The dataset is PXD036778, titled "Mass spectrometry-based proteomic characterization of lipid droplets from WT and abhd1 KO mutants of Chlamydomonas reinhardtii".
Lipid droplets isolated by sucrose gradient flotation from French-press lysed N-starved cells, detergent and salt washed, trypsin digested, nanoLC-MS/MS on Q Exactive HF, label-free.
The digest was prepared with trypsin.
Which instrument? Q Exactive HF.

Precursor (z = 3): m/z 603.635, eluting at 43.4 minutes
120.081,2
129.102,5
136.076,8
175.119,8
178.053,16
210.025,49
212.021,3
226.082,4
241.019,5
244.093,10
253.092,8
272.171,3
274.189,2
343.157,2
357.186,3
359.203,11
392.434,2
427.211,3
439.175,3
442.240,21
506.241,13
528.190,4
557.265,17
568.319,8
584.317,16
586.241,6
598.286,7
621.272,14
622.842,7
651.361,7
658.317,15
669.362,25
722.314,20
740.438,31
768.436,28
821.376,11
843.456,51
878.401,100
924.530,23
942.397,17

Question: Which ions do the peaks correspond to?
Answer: 175.12 y1; 359.20 y3; 506.24 y4; 621.27 y5; 722.31 y6; 942.40 y8; 568.32 b5; 669.36 b6; 768.44 b7; 924.53 b9; 442.24 y4-CH4SO; 557.27 y5-CH4SO; 658.32 y6-CH4SO; 821.38 y7-CH4SO; 878.40 y8-CH4SO; 651.36 b6-H2O; 740.44 a7; 136.08 imm. Y

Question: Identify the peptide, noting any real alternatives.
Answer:
* TPNRVTVVGYTDM(ox)PSR (very high, 99%)

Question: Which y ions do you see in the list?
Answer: y1, y3, y4, y5, y6 and y8.